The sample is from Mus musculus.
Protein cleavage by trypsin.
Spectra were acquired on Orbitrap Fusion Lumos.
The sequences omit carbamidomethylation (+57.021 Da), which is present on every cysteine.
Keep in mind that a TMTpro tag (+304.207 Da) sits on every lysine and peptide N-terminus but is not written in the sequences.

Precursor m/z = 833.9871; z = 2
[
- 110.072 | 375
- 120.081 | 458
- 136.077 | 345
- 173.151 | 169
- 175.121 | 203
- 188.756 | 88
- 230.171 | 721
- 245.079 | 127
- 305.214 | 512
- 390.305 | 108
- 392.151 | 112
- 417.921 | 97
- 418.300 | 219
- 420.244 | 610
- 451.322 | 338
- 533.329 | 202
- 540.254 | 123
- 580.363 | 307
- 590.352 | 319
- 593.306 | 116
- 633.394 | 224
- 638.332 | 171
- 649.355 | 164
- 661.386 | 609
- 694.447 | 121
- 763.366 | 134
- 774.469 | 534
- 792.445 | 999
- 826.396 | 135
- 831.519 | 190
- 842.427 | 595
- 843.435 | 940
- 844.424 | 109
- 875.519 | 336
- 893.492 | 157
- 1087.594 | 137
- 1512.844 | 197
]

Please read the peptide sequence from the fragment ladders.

The neutral mass calculated from the precursor m/z 833.9871 and charge 2+ is 1665.960 Da.

Reading the y ions from the C-terminus, with water plus a proton (19.018) as the start:
y1 451.322: +432.304 = K(+304.21)
y2 580.363: +129.041 = E
y4 792.445: +212.082 = a gap (could be D + P, in either order)
y5 893.492: +101.047 = T
From the last y ion to the whole peptide (MH+): 773.47 = a gap of unknown composition

Series: b; read from: N-terminus; start: a proton (1.007):
b1 420.244: +419.237 = D with the terminal +304.21
b2 533.329: +113.085 = L/I
b3 590.352: +57.023 = G
b4 661.386: +71.034 = A
b5 774.469: +113.083 = L/I
b6 875.519: +101.050 = T
b8 1087.594: +212.075 = a gap (could be D + P, in either order)
Subtracting water and the last b ion from MH+: 561.36 = a gap (could be E + K(+304.21), in either order)

What the steps support is DLGALT[gap 212.075]EK; they leave the rest open. L = Leu or Ile.

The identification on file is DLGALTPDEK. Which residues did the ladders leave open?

- PD: calculated 212.080, observed 212.075
Its calculated mass is 1665.943 Da, and the precursor gives 1665.960.

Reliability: 90%
Explained peaks:
m/z 792.445: y4
m/z 420.244: b1
m/z 661.386: b4
m/z 774.469: b5
m/z 305.214: intact tag
m/z 451.322: y1
m/z 875.519: b6
m/z 590.352: b3
m/z 580.363: y2
m/z 633.394: a4
m/z 533.329: b2
m/z 893.492: y5
m/z 1087.594: b8
m/z 245.079: internal DE